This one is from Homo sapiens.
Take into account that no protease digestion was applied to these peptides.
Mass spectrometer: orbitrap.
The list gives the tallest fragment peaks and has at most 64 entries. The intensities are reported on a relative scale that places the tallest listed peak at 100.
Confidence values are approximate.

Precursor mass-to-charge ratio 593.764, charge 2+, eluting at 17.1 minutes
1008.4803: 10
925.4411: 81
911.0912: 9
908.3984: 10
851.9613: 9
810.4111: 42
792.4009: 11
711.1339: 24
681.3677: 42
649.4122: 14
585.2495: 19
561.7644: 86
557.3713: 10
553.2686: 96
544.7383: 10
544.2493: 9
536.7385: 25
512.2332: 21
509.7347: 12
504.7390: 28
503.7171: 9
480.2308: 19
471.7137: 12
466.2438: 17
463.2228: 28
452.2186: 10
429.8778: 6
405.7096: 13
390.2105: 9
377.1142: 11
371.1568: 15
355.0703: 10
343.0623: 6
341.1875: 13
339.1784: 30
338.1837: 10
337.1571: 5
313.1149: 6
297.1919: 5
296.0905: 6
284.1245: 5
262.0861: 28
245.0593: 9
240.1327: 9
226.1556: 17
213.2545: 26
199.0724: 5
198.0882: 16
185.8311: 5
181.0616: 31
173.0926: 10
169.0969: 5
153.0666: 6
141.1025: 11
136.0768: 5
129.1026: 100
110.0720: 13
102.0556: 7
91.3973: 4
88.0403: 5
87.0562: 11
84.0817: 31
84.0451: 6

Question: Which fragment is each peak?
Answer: 84.05 imm. E-H2O, 84.08 imm. K-NH3, 87.06 a1, 88.04 imm. D, 102.06 imm. E, 136.08 imm. Y, 198.09 b2-CH4SO, 245.06 b2-NH3, 262.09 b2, 313.11 b3-CH4SO, 338.18 y2, 341.19 y5 2+, 377.11 b3, 405.71 y6 2+, 463.22 y7 2+, 466.24 y3, 504.74 y8-CH4SO 2+, 536.74 y8 2+, 553.27 y4, 561.76 prec-CH4SO 2+, 585.25 prec-NH3 2+, 681.37 y5, 792.40 y6-H2O, 810.41 y6, 925.44 y7, 1008.48 y8-CH4SO

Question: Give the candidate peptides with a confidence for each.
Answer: NM[+15.9949]DEKSQRY
Conf.: 99%

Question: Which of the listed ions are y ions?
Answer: y2, y3, y4, y5, y6, y7 and y8.

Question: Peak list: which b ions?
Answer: b2 and b3.

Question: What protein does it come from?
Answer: ATP-sensitive inward rectifier potassium channel 12 (KCNJ12, Q14500), residues 59 to 67; it is shared, with other genes numbering 1.